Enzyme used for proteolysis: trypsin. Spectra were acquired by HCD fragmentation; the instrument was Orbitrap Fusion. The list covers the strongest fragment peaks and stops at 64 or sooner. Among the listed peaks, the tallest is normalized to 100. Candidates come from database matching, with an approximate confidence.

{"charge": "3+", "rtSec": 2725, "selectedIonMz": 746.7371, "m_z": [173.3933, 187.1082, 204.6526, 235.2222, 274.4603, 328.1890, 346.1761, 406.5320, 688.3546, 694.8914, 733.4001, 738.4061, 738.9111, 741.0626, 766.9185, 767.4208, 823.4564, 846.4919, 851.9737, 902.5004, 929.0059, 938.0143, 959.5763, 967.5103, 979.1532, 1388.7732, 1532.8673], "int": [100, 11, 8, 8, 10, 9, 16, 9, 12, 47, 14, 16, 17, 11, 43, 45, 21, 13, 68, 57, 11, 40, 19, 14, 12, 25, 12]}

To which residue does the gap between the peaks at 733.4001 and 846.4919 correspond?
The gap equals 113.0918 and corresponds to leucine or isoleucine (L/I), which has a residue mass of 113.0841.

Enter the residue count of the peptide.
21 residues.

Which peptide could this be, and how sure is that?
YSLATGLGSPNFALLMDALKR (secure, 99%)

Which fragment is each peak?
346.1761,b3-H2O
694.8914,y12 2+
733.4001,y6
738.4061,y13 2+
738.9111,y13 2+ isotope
741.0626,p-NH3 3+
766.9185,y14 2+
767.4208,y14 2+ isotope
823.4564,y15 2+
846.4919,y7
851.9737,y16 2+
902.5004,y17 2+
929.0059,y18-H2O 2+
938.0143,y18 2+
959.5763,y8
1388.7732,y12

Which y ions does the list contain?
y6, y7, y8, y12, y13, y14, y15, y16, y17 and y18.